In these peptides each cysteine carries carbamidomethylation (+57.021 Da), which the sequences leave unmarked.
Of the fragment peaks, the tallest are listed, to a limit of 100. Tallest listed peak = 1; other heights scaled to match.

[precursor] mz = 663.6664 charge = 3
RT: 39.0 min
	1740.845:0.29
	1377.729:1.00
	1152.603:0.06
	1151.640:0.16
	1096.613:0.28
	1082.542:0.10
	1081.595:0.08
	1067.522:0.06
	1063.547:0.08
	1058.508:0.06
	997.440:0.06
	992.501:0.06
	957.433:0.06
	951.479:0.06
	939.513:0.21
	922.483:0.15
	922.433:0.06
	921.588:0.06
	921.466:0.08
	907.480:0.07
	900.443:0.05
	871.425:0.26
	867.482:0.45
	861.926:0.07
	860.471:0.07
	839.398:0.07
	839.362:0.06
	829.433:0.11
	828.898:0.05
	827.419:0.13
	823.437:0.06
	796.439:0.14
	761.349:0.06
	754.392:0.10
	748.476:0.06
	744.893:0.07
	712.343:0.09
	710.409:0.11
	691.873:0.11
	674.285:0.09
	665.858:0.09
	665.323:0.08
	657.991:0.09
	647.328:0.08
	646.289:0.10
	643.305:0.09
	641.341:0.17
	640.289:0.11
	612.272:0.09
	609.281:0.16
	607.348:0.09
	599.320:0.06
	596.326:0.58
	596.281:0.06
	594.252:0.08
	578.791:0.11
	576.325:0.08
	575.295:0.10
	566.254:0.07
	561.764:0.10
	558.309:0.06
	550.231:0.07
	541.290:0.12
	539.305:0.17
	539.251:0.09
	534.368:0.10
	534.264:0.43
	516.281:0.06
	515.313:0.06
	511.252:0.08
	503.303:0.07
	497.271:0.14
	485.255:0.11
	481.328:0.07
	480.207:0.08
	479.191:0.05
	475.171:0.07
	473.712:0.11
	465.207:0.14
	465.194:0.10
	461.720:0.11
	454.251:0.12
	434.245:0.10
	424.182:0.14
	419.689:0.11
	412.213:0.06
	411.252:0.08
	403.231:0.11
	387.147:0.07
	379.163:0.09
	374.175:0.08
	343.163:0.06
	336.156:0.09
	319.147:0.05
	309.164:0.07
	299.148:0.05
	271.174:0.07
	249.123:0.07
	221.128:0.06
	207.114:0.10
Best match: FTSFEPEAAAAASLGQVHR
Estimated confidence: 99%
Formula: C88H133N25O28
Calculated monoisotopic mass: 1987.9752 Da
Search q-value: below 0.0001
Protein match: 2-polyprenylphenol 6-hydroxylase accessory protein ubiB (CCNA_03421, A0A0H3CD82)
Location: 117-135
Species: Caulobacter vibrioides
Measured neutral mass: 1987.977 Da
Order taken from the database: F4-E5, P6-E7, S13-L14, V17-R19
Annotated peaks: y3 at 411.252, y4 at 539.305, y5 at 596.326, y7 at 796.439, y8 at 867.482, y8++ at 434.245, y12 at 1151.640, y12++ at 576.325, y14 at 1377.729, y16++ at 827.419, y17 at 1740.845, y18++ at 921.466, b2 at 249.123, b3 at 336.156, b5 at 612.272, y11-NH3 at 1063.547, y15-H2O++ at 744.893, y17-H2O++ at 861.926, b4-H2O at 465.207, b5-H2O at 594.252, a2 at 221.128, p-NH3+++ at 657.991, internal-EAAA at 343.163, internal-FEP at 374.175, internal-PEAAAA at 511.252

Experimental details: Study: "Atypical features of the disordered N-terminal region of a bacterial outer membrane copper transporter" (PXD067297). Sample organism: Caulobacter vibrioides NA1000. Conditions of this sample: strain: NA1000; medium: PYE. Digested with trypsin. The mass spectrometer was timsTOF Pro.